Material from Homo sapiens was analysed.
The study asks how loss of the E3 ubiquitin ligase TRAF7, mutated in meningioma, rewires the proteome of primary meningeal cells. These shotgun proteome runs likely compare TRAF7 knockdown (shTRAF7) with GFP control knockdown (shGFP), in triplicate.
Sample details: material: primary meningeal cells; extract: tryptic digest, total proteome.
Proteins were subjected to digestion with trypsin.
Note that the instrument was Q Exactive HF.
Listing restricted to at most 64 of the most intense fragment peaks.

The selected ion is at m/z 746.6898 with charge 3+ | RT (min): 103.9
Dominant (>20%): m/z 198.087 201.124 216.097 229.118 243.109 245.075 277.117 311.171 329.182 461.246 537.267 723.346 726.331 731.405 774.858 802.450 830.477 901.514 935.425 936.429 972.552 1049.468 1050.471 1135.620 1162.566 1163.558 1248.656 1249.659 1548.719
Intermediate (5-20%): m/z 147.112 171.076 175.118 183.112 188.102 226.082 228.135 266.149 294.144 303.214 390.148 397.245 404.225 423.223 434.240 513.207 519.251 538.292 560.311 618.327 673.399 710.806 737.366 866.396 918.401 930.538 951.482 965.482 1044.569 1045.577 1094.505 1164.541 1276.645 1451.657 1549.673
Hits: {"LDFGSGLPPMESQFQGEDRK": "very likely, 90%"}
Modifications: none
Share of listed intensity explained: 14%
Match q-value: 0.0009
Fragment assignments: 147.11 (y1); 201.12 (a2); 229.12 (b2); 294.14 (y5-NH3 2+); 303.21 (y2); 726.33 (y12 2+); 774.86 (y13 2+); 1451.66 (y12); 1548.72 (y13)